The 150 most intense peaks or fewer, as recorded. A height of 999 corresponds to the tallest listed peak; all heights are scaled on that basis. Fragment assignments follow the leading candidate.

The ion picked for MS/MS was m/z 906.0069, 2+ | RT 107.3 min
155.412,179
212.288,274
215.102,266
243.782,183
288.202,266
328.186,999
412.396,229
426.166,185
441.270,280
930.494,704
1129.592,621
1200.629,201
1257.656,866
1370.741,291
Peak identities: 215.10 (b2); 288.20 (y2); 328.19 (b3); 441.27 (b4); 930.49 (y9); 1129.59 (y12); 1200.63 (y13); 1257.66 (y14); 1370.74 (y15)
Rank 1: DVLIIGAGAAGLTAANDLR (fairly high, 90%)
PTMs: none
Chemical formula: C78H135N23O26
Precursor error: +2.4 ppm
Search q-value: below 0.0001
Observed mass: 1809.999 Da
Order not fixed by the main ion series: D1-V2, G8-A10, G11-D17, L18-R19

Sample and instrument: The sample was prepared from Microbacterium sp. Proteins separated briefly by SDS-PAGE, excised as polyacrylamide bands, trypsin-digested; peptides analysed by nanoLC-MS/MS on a Q Exactive HF with a 180-min gradient. The protease here was trypsin. Note that the instrument was Q Exactive HF.